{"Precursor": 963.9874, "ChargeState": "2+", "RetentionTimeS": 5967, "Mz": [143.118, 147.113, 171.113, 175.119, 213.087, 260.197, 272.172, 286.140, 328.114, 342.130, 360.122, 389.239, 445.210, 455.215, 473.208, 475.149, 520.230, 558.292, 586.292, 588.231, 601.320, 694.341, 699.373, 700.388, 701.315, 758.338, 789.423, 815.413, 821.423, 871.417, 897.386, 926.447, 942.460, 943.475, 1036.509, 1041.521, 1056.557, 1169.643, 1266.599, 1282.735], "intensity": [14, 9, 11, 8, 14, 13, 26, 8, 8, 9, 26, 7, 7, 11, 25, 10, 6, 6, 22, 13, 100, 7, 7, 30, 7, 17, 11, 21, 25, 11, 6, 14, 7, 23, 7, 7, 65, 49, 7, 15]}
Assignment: GIDPDM(+15.99)IILQDVPDELK (prob. 99%)
Elemental formula: C84H139N19O30S; Theoretical neutral mass: 1925.9656 Da; Intensity explained: 84%; Bonds covered: 12 of 16; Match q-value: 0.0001; Stretches of unproven order: G1-I2, P4-M6, P13-D14
Interpreted peaks: 601.320 [y5], 1056.557 [y9], 1169.643 [y10], 700.388 [y6], 360.122 [PDM(+15.99) internal], 473.208 [PDM(+15.99)I internal], 821.423 [y14^2], 943.475 [y8], 586.292 [PDM(+15.99)II internal], 815.413 [y7], 758.338 [b7], 1282.735 [y11], 926.447 [y8-NH3], 213.087 [DP internal], 143.118 [a2], 260.197 [y2], 455.215 [PDEL internal], 171.113 [b2], 789.423 [y14-CH4SO^2], 871.417 [b8], 475.149 [DPDM(+15.99) internal], 342.130 [PDE internal], 147.113 [y1], 328.114 [DPD internal], 286.140 [b3], 694.341 [b7-CH4SO], 389.239 [y3], 699.373 [PDM(+15.99)IIL internal]

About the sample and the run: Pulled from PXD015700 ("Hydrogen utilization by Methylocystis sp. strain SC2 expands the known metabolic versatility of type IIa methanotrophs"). Sample: Methylocystis hydrogenophila. Cleavage enzyme: trypsin. Data acquired on Q Exactive.